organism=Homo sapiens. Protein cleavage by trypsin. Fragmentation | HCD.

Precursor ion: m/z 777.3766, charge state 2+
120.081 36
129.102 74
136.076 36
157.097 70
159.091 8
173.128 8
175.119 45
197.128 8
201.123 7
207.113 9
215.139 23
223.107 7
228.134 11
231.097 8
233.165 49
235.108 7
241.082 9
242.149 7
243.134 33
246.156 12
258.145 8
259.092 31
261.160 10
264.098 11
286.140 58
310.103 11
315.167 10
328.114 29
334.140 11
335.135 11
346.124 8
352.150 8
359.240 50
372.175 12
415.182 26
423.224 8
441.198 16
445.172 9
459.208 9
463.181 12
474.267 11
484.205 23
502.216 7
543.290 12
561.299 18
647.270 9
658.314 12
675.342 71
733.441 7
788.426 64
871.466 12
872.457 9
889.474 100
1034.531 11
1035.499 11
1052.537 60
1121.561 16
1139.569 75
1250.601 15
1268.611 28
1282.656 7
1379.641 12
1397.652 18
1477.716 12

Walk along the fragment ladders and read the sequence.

Taking the precursor at m/z 777.3766 with its charge of 2+, we get a neutral mass of 1552.739 Da.

y ladder from the C-terminus, baseline water + proton = 19.018:
y1 175.119: +156.101 = R
y2 246.156: +71.037 = A
y3 359.240: +113.084 = L/I
y4 474.267: +115.027 = D
y5 561.299: +87.032 = S
y6 675.342: +114.043 = N
y7 788.426: +113.084 = L/I
y8 889.474: +101.048 = T
y9 1052.537: +163.063 = Y
y10 1139.569: +87.032 = S
y11 1268.611: +129.042 = E
y12 1397.652: +129.041 = E
Remaining mass between the last y ion and MH+: 156.09 = possibly R, or G + V (order not shown)

b ladder from the N-terminus, baseline proton = 1.007:
b ion 157.097: +156.090 = possibly R, or G + V (order not shown)
b ion 286.140: +129.043 = E
b ion 415.182: +129.042 = E
b ion 502.216: +87.034 = S
b ion 1379.641: +877.425 = an unassigned stretch
From the final b ion to the whole peptide (MH+ minus water): 156.09 = R

That gives [gap 156.090]EESYTLNSDLAR; these steps do not settle the rest. Mass does not tell L from I, so L stands for either.

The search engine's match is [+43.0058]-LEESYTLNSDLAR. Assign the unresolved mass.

156.090 Da is [+43.0058]-L, whose residues add up to 156.090.
Calculated mass 1552.737 Da; observed 1552.739 Da.

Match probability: 99%
Assignments: a1 (129.102), immonium Y (136.076), b1 (157.097), y1 (175.119), internal-TL-H2O (197.128), internal-TL (215.139), internal-LN (228.134), internal-EE-CO (231.097), internal-EE-H2O (241.082), y2 (246.156), a2 (258.145), internal-EE (259.092), b2 (286.140), internal-LNS (315.167), internal-EES-H2O (328.114), internal-SYT-H2O (334.140), internal-EES (346.124), internal-SYT (352.150), y3 (359.240), b3 (415.182), y4 (474.267), b4-H2O (484.205), b4 (502.216), y5-H2O (543.290), y5 (561.299), b5-H2O (647.270), y6-NH3 (658.314), y6 (675.342), y7 (788.426), y8-H2O (871.466), y8 (889.474), y9-H2O (1034.531), y9 (1052.537), y10-H2O (1121.561), y10 (1139.569), y11-H2O (1250.601), y11 (1268.611), b12 (1379.641), y12 (1397.652)